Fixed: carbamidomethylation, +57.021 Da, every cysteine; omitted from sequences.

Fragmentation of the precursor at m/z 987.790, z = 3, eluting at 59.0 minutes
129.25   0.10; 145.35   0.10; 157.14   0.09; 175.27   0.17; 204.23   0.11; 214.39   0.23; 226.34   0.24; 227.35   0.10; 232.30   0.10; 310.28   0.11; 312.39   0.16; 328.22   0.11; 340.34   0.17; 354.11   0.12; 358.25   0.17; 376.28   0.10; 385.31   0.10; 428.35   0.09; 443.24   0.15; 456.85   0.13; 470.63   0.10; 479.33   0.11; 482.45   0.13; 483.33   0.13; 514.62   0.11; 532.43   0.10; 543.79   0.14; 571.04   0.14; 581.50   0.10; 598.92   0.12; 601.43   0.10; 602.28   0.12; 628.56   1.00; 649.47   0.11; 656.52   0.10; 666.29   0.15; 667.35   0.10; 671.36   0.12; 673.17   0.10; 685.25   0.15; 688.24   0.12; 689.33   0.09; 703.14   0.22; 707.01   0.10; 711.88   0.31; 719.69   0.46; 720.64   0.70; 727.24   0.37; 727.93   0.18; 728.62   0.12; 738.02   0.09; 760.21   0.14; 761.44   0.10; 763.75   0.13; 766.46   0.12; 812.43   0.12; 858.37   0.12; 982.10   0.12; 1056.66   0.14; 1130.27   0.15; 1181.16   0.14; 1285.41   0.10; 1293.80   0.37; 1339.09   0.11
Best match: SGSSGPETFNVGSMPSPQQQ[Deamidated]VMVGQMHR
How sure: 50%
Alternative assignments: SGSSGPETFNVGSMPSPQQ[Deamidated]QVMVGQMHR (confidence 15%); SGSSGPETFNVGSMPSPQ[Deamidated]QQVMVGQMHR (confidence 15%)
Too few site-determining ions to place the modification firmly.
What each peak is for the first candidate: 175.27 -> y1; 312.39 -> y2; 443.24 -> y3; 628.56 -> y5; 727.24 -> y6; 858.37 -> y7; 479.33 -> y8^2; 543.79 -> y9^2; 720.64 -> y12^2; 812.43 -> y14^2; 1056.66 -> y19^2; 1130.27 -> y20^2; 1293.80 -> y23^2; 232.30 -> b3; 376.28 -> b5; 602.28 -> b7; 703.14 -> b8; 358.25 -> b5-18; 685.25 -> b8-18; 982.10 -> p-18^3

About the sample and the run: The study covers Homo sapiens and Mus musculus. The digestion used trypsin. Which instrument and fragmentation? Orbitrap Fusion Lumos and HCD. Low-resolution MS/MS; allow 0.5 m/z on fragment masses.